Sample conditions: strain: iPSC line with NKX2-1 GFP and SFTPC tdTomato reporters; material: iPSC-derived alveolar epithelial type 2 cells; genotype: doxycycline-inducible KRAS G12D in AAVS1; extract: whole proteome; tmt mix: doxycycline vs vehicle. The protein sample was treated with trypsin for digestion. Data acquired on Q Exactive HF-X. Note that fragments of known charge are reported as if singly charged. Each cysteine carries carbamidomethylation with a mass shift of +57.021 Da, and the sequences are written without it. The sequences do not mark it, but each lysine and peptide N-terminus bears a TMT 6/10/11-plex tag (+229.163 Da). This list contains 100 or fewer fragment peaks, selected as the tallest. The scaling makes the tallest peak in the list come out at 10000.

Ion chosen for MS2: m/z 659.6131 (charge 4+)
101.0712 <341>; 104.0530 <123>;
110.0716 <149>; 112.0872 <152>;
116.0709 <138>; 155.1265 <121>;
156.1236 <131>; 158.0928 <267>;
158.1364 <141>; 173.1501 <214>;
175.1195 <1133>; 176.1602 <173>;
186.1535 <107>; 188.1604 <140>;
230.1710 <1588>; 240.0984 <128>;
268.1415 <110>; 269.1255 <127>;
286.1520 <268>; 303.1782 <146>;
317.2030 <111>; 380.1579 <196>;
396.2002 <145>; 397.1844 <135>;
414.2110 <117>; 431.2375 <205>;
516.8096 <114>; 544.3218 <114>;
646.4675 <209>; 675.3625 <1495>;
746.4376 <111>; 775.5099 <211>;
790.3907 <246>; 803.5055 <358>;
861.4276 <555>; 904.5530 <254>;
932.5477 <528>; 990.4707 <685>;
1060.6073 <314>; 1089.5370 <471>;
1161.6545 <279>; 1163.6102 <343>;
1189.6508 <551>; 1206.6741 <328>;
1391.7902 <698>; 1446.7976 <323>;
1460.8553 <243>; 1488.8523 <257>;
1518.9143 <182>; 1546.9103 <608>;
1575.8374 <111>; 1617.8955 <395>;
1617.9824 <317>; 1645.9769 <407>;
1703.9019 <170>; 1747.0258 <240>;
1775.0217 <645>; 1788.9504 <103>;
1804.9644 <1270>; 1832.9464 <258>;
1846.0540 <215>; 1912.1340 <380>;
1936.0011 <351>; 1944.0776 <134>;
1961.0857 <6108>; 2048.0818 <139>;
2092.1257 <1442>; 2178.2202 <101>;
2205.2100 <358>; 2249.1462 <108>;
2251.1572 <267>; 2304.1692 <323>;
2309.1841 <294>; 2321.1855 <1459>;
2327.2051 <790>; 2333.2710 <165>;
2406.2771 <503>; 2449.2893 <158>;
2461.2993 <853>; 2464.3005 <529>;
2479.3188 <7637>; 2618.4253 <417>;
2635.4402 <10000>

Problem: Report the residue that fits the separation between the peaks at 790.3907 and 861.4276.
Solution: gap=71.0369; residue=alanine (A); residue mass=71.0371

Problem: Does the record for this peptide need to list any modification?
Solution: Negative.

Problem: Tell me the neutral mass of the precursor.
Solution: M = (m/z − 1.00728) × 4 = 2634.423 Da.

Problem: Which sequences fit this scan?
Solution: SKEEQEKVEADMIQQR (0.99)

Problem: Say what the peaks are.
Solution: 101.0712 (Q immonium), 104.0530 (M immonium), 112.0872 (R-NH3 immonium), 158.0928 (y1-NH3), 175.1195 (y1), 230.1710 (whole tag), 286.1520 (y2-NH3), 303.1782 (y2), 317.2030 (b1), 414.2110 (y3-NH3), 431.2375 (y3), 544.3218 (y4), 646.4675 (a2), 675.3625 (y5), 775.5099 (a3), 790.3907 (y6), 803.5055 (b3), 861.4276 (y7), 904.5530 (a4), 932.5477 (b4), 990.4707 (y8), 1060.6073 (b5), 1089.5370 (y9), 1161.6545 (a6), 1189.6508 (b6), 1446.7976 (y10), 1518.9143 (a7), 1546.9103 (b7), 1575.8374 (y11), 1617.9824 (a8), 1645.9769 (b8), 1703.9019 (y12), 1747.0258 (a9), 1775.0217 (b9), 1832.9464 (y13), 1846.0540 (b10), 1961.0857 (b11), 2092.1257 (b12), 2205.2100 (b13), 2333.2710 (b14), 2635.4402 (parent)